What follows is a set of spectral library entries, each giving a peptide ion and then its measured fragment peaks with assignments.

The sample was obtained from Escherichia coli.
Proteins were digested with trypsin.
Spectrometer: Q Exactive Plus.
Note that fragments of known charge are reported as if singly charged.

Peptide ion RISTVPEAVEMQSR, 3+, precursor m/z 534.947
101.071 / 4 "imm Q"
102.055 / 5 "imm E"
110.072 / 7
115.087 / 5
120.081 / 30
129.103 / 25
133.061 / 4
134.713 / 4
143.118 / 10
152.057 / 7
158.554 / 10
167.056 / 7
175.119 / 11 "y1"
178.054 / 9
187.144 / 23
191.118 / 27
199.107 / 13 "internal PE-CO"
201.124 / 37 "internal IS"
215.139 / 6
219.114 / 7
221.083 / 6
222.086 / 7
223.474 / 4
226.119 / 30
227.103 / 28 "internal PE"
229.120 / 4 "internal VE"
239.096 / 27
240.096 / 12
244.092 / 13
262.152 / 15 "y2"
298.138 / 10 "internal PEA"
369.216 / 5
390.208 / 5 "y3"
408.483 / 5
421.040 / 9
426.221 / 22
429.246 / 35
444.617 / 16
458.270 / 21 "b4"
513.308 / 6
515.251 / 9
521.254 / 43 "y4"
529.348 / 22 "a5"
557.341 / 100 "b5"
571.790 / 7
628.312 / 6
650.294 / 92 "y5"
693.337 / 6
729.389 / 8
749.359 / 38 "y6"
783.440 / 42 "b7"
810.481 / 5
820.396 / 43 "y7"
841.079 / 22
842.471 / 11
854.480 / 40 "b8"
890.024 / 5
949.438 / 18 "y8"
1046.499 / 22 "y9"
1601.869 / 56
Certainty: confident, 99%

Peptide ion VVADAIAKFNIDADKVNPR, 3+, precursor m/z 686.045
129.102 / 2
152.056 / 4
158.590 / 1
160.043 / 6
171.149 / 31 "a2"
176.020 / 9
178.016 / 7
178.053 / 100
180.048 / 27
194.031 / 1
199.144 / 16 "b2"
210.025 / 16
212.021 / 14
258.109 / 1 "internal ADA"
260.040 / 23
262.036 / 20
278.051 / 2
357.175 / 1 "internal VADA"
386.216 / 2 "y3"
400.223 / 2 "y7++"
428.248 / 1
455.078 / 2
472.075 / 2
473.070 / 19
475.069 / 15
485.282 / 2 "y4"
513.141 / 7
613.379 / 1 "y5"
668.093 / 8
728.406 / 1 "y6"
799.446 / 2 "y7"
800.934 / 6 "y14++"
801.444 / 8
894.985 / 1
914.470 / 6 "y8"
920.976 / 1 "y17-NH3++"
979.020 / 2 "y18++"
979.537 / 2
1288.668 / 3 "y11"
1288.685 / 2
1394.914 / 1
1416.750 / 7 "y12"
1487.785 / 16 "y13"
1671.906 / 8 "y15"
1786.931 / 12 "y16"
1797.398 / 1
1857.977 / 97 "y17"
1957.040 / 12 "y18"
1976.119 / 1
2040.796 / 1
2057.127 / 37
Certainty: confident, 99%

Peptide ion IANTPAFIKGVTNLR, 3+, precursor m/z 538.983
102.217 / 1
104.053 / 2
110.071 / 10
115.021 / 2
115.086 / 2
120.081 / 12 "imm F"
129.066 / 2
129.102 / 19
130.085 / 2
131.930 / 1
133.060 / 2
136.076 / 5
141.102 / 2 "internal PA-CO"
147.113 / 3
150.505 / 2
155.081 / 4
157.133 / 56 "a2"
158.463 / 4
159.091 / 5
160.042 / 10
169.097 / 3 "internal PA"
173.092 / 9
175.119 / 12 "y1"
178.053 / 14
183.149 / 10
185.128 / 51 "b2"
186.087 / 3 "internal AN"
187.144 / 5
188.102 / 3 "internal NT-CO"
192.263 / 1
197.127 / 4
198.048 / 2
207.160 / 2
210.025 / 20
211.143 / 2
215.139 / 11
216.099 / 2 "internal NT"
226.117 / 4
244.093 / 2
262.056 / 9
271.541 / 2
287.135 / 2 "internal ANT"
288.203 / 2 "y2"
299.061 / 13
299.174 / 2 "b3"
301.059 / 16
316.164 / 7 "internal PAF"
339.198 / 1
397.209 / 2
417.035 / 4
460.663 / 2
503.292 / 5 "y4"
505.105 / 3
524.316 / 7 "y9++"
568.279 / 2
581.622 / 4
591.304 / 3
601.297 / 5
633.881 / 4
679.346 / 2
680.355 / 6
706.905 / 4 "y13-H2O++"
722.333 / 2
742.913 / 3 "y14-NH3++"
743.426 / 2
750.391 / 5
779.871 / 4
787.478 / 24 "y7"
817.410 / 6
836.409 / 2
900.555 / 2 "y8"
928.462 / 2
1006.395 / 2
1007.412 / 5
1042.523 / 64
1143.569 / 30
1143.582 / 4
1215.718 / 100 "y11"
1316.757 / 38 "y12"
1412.793 / 5 "y13-H2O"
1413.788 / 16 "y13-NH3"
1428.736 / 19
1430.810 / 53 "y13"
1501.843 / 80 "y14"
1536.439 / 2
1742.840 / 7
Certainty: confident, 99%

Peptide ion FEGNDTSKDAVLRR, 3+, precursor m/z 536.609
112.050 / 2
120.081 / 37 "imm F"
129.102 / 1
134.994 / 1
149.045 / 8
158.479 / 1
167.055 / 17
173.344 / 1
175.120 / 2 "y1"
193.098 / 2
221.084 / 2
239.094 / 7
249.123 / 24 "a2"
277.117 / 9 "b2"
281.051 / 15
299.061 / 98
307.709 / 3 "y5++"
344.977 / 2
359.027 / 11
415.037 / 32
437.280 / 1
437.778 / 2
444.571 / 1 "y12+++"
472.786 / 1 "y8++"
487.589 / 2 "y13+++"
503.105 / 18
519.146 / 1
524.603 / 2
580.822 / 4 "y10++"
614.406 / 4 "y5"
633.904 / 2
722.363 / 6 "y13-NH3++"
730.874 / 21 "y13++"
1045.613 / 16 "y9"
1274.670 / 3 "y11"
1314.680 / 8 "y12-NH3"
1331.703 / 100 "y12"
1442.726 / 4 "y13-H2O"
1607.803 / 10 "parent"
Certainty: confident, 99%